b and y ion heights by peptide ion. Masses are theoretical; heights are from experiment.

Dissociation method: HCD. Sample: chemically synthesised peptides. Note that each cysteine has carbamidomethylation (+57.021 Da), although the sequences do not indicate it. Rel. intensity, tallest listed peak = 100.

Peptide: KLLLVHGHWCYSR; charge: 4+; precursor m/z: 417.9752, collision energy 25
175.12	9	y1
262.15	11	y2
355.27	3	b3
368.16	42	y8+++
386.17	15	y5++
401.18	5	y9+++
425.21	44	y3
438.88	14	y10+++
449.78	10	b8++
454.70	5	y6++
468.35	16	b4
476.57	30	y11+++
483.21	38	y7++
514.27	38	y12+++
551.74	100	y8++
567.42	3	b5
585.24	45	y4
601.27	36	y9++
657.81	59	y10++
714.35	21	y11++
771.32	23	y5
908.38	5	y6
965.40	10	y7

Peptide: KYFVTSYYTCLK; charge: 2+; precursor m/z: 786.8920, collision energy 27
147.11	12	y1
260.20	9	y2
292.17	32	b2
420.23	15	y3
439.23	19	b3
521.28	24	y4
538.30	25	b4
639.35	11	b5
684.34	20	y5
726.38	3	b6
847.40	18	y6
889.45	9	b7
934.43	46	y7
1035.48	95	y8
1052.51	7	b8
1134.55	50	y9
1153.56	3	b9
1281.62	100	y10
1313.59	6	b10
1426.67	9	b11
1444.68	42	y11

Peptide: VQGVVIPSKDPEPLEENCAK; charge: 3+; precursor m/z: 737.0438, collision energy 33
147.11	18	y1
218.15	3	y2
228.13	94	b2
285.16	100	b3
378.18	10	y3
384.22	44	b4
480.73	35	y8++
483.29	11	b5
492.22	19	y4
593.77	5	y10++
596.38	4	b6
621.27	24	y5
715.34	14	y12++
750.31	25	y6
758.85	10	y13++
807.38	96	y14++
863.39	17	y7
863.92	30	y15++
913.45	10	y16++
960.45	76	y8
991.50	20	y18++
1089.49	5	y9
1186.54	87	y10
1249.68	5	b12
1301.57	20	y11
1516.69	7	y13
1613.75	22	y14

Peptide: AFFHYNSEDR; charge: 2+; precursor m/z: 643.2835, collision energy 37
175.12	41	y1
219.11	19	b2
290.15	22	y2
366.18	1	b3
419.19	3	y3
460.70	44	y7++
503.24	6	b4
506.22	10	y4
534.23	6	y8++
607.76	1	y9++
620.26	38	y5
666.30	2	b5
780.35	1	b6
783.33	100	y6
920.39	35	y7
1067.45	15	y8
1214.52	1	y9

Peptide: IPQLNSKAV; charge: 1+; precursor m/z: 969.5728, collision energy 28
211.14	6	b2
317.22	6	y3
339.20	38	b3
404.25	9	y4
452.29	19	b4
518.29	22	y5
566.33	36	b5
631.38	17	y6
653.36	34	b6
759.44	11	y7
781.46	100	b7
852.49	65	b8
856.49	52	y8

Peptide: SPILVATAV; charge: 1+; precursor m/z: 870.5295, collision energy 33
118.09	1	y1
185.09	15	b2
189.12	3	y2
290.17	2	y3
298.18	96	b3
361.21	1	y4
411.26	100	b4
460.28	1	y5
510.33	43	b5
573.36	1	y6
581.37	16	b6
682.41	3	b7
753.45	1	b8

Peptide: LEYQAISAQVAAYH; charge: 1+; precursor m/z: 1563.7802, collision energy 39
156.08	100	y1
243.13	56	b2
319.14	41	y2
390.18	14	y3
406.20	18	b3
461.21	16	y4
534.26	16	b4
605.29	31	b5

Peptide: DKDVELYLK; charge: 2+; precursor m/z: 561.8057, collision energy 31
147.11	34	y1
244.13	18	b2
260.20	21	y2
359.16	21	b3
423.26	21	y3
458.22	7	b4
504.29	27	y8++
536.34	19	y4
587.27	5	b5
665.39	26	y5
700.35	12	b6
764.46	33	y6
863.41	15	b7
879.48	100	y7
976.50	4	b8